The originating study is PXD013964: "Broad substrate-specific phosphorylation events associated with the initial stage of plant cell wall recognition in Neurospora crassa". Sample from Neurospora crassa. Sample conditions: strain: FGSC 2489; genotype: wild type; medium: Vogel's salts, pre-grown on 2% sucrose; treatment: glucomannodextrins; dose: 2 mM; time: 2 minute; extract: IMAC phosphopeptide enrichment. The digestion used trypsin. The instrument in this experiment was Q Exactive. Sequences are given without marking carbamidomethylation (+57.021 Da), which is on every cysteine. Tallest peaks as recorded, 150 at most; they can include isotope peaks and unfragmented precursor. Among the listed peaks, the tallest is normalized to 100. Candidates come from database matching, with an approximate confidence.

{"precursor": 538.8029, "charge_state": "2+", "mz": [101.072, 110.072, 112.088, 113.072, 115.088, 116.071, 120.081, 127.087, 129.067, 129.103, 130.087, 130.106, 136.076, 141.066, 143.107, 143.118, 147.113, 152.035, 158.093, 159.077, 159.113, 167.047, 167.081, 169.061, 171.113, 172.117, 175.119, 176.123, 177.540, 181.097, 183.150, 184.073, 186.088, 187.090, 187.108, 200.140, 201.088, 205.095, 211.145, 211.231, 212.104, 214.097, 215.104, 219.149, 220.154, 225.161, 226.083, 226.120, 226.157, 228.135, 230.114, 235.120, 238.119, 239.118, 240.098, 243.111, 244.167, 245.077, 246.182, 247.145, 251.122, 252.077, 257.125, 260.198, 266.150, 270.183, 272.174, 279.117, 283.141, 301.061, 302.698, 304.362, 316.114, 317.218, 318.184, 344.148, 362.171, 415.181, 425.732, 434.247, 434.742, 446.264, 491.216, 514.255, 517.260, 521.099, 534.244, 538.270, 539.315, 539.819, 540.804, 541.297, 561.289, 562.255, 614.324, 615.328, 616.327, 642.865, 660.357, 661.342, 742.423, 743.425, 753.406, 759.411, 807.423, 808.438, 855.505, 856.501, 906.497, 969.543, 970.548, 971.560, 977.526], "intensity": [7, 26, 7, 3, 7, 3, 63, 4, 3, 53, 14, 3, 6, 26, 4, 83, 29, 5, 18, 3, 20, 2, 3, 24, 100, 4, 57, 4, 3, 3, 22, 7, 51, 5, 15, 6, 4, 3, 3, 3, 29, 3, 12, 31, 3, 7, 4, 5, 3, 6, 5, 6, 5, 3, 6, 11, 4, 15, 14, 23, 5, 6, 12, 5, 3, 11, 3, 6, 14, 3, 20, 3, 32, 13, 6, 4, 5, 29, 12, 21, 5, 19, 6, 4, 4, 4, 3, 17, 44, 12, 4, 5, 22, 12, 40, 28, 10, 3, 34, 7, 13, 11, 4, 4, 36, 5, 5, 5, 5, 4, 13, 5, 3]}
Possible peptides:
- VAVFVDEAVK: confident
Mods: none | Molecular formula: C50H81N11O15 | Calculated monoisotopic mass: 1075.5914 Da | Backbone bonds with an ion: 9 of 9 | From protein: Serine hydroxymethyltransferase, cytosolic (for, P34898) | Protein positions: 413-422 | Protein's organism: Neurospora crassa | Neutral mass: 1075.591 Da | Order taken from the database: none
Annotated peaks:
mz,ion
147.113,y1
246.182,y2
317.218,y3
446.264,y4
561.289,y5
660.357,y6
807.423,y7
906.497,y8
977.526,y9
171.113,b2
270.183,b3
129.103,y1-H2O
130.087,y1-NH3
143.118,a2
316.114,internal DEA
318.184,internal AVF
344.148,internal VDE
362.171,internal FVD
415.181,internal VDEA
491.216,internal FVDE
120.081,imm F
130.106,y1-H2O isotope
172.117,b2 isotope